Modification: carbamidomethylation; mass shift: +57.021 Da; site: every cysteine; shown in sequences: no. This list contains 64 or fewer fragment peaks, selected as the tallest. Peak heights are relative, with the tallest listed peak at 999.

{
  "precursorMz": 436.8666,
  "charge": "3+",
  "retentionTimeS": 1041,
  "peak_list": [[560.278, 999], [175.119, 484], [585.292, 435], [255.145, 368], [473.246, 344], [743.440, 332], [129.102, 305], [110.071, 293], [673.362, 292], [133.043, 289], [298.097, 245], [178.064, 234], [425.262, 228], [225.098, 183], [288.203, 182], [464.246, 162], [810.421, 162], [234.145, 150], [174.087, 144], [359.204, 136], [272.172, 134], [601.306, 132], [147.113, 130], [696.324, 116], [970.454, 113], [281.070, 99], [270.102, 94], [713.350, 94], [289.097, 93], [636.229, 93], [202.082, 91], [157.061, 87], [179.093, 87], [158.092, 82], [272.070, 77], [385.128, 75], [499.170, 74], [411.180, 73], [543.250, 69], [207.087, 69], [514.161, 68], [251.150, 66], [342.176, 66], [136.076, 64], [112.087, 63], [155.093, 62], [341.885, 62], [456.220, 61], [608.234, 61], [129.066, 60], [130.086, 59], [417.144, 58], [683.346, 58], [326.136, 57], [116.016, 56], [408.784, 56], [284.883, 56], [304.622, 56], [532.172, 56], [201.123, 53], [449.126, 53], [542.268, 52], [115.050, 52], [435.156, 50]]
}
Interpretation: NSHCHLSNSPR, confident, 99%
Modified residues: only the fixed ones
Calculated monoisotopic mass: 1307.5789 Da
Error: -0.7 ppm
Taxon: Homo sapiens
Precursor neutral mass: 1307.578 Da
Fragment ions: 110.07 = immonium H | 112.09 = immonium R-NH3 | 133.04 = immonium C(cam) | 158.09 = y_1-NH3+ | 174.09 = a_2+ | 175.12 = y_1+ | 201.12 = int. LS | 202.08 = b_2+ | 207.09 = int. SH-H2O | 225.10 = int. SH | 251.15 = int. HL | 255.15 = y_2-NH3+ | 270.10 = int. HC-CO | 272.17 = y_2+ | 298.10 = int. HC | 342.18 = y_3-NH3+ | 359.20 = y_3+ | 385.13 = int. SHC | 411.18 = int. CHL | 435.16 = int. HCH | 456.22 = y_4-NH3+ | 473.25 = y_4+ | 499.17 = b_4+ | 542.27 = y_5-H2O+ | 543.25 = y_5-NH3+ | 560.28 = y_5+ | 608.23 = a_5+ | 636.23 = b_5+ | 673.36 = y_6+ | 810.42 = y_7+ | 970.45 = y_8+

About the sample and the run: The analysed material came from Homo sapiens. Experimental condition: clinical group: histologically normal; time: adult; material: rectum; extract: basic reversed-phase peptide fractionation; method: basic reversed-phase fractionation, LTQ Orbitrap Elite; fraction: 14. Digestion protease: trypsin. Peptides were fragmented with HCD.